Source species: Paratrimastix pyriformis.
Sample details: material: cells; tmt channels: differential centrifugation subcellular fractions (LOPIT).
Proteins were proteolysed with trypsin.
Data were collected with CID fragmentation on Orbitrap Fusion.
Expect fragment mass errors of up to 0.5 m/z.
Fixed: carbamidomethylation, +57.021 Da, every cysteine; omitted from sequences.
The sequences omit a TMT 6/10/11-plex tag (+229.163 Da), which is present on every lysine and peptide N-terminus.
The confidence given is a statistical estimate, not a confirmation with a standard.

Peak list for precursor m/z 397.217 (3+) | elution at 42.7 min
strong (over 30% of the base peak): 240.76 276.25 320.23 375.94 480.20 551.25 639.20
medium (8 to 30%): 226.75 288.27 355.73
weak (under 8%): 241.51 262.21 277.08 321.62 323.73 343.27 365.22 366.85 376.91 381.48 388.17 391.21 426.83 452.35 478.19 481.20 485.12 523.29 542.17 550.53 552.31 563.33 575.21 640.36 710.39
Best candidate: LHAPGM(ox)YR, 99%
Chemical formula: C50[13C]4H85N14[15N]O13S
Theoretical neutral mass: 1188.6277 Da
Bond coverage: 4 of 7
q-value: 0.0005
Order taken from the database: G5-R8
Fragment matches: b(2) 2+ at 240.76, b(3) 2+ at 276.25, y(5) 2+ at 320.23, b(1) at 343.27, y(6) 2+ at 355.73, precursor-H2O 3+ at 391.21, b(2) at 480.20, b(2) isotope at 481.20, y(4) at 542.17, b(3) at 551.25, b(3) isotope at 552.31, y(5) at 639.20, y(5) isotope at 640.36